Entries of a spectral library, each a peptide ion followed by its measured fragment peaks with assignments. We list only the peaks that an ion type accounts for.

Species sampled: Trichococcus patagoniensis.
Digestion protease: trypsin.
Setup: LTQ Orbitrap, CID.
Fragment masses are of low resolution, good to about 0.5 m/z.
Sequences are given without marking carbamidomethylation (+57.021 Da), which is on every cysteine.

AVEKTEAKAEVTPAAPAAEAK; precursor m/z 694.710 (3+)
825.2/1.00 <y9>
629.3/0.40 <b12++>
926.3/0.32 <y10>
826.3/0.20 <y9 isotope>
932.9/0.19 <b19++>
1257.5/0.17 <b12>
586.3/0.17 <y6>
620.2/0.16 <b12-H2O++>
578.8/0.15 <b11++>
413.3/0.12 <y9++>
749.0/0.12 <b15++>
729.2/0.12 <b7>
529.2/0.11 <b5 or b10++>
677.7/0.10 <b13++ or y14++>
828.1/0.10 <y17++>
728.1/0.10 <y8>
657.4/0.08 <y7>
891.7/0.07 <y18++>
857.3/0.07 <b8>
1025.4/0.06 <y11>
927.3/0.06 <y10 isotope>
713.5/0.06 <b14++>
956.7/0.06 <y19++>
463.9/0.06 <y10++>
923.8/0.05 <b19-H2O++>
Conf.: firm, 99%

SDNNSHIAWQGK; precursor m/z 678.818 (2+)
577.8/1.00 <y10++>
839.1/0.83 <b8 or y7>
589.3/0.61 <y5>
768.3/0.58 <b7>
1153.3/0.44 <b10>
702.3/0.36 <y6>
1025.3/0.35 <b9>
518.3/0.32 <y4>
655.0/0.26 <b6>
926.4/0.19 <y8>
1210.5/0.14 <b11>
638.2/0.13 <b6-NH3>
751.2/0.12 <b7-NH3>
520.8/0.11 <y9++>
1040.4/0.11 <y9>
332.1/0.09 <y3>
606.0/0.08 <b11++>
Conf.: firm, 99%

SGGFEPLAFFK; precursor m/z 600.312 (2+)
906.3/1.00 <b9>
851.2/0.96 <y7>
721.9/0.75 <y6>
741.2/0.29 <b8-H2O>
591.3/0.27 <p-H2O++>
759.2/0.19 <b8>
557.1/0.16 <b6-H2O>
512.0/0.13 <y4>
321.0/0.13 <a4>
349.0/0.10 <b4>
294.3/0.10 <y2>
499.7/0.07 <y8++>
Conf.: firm, 99%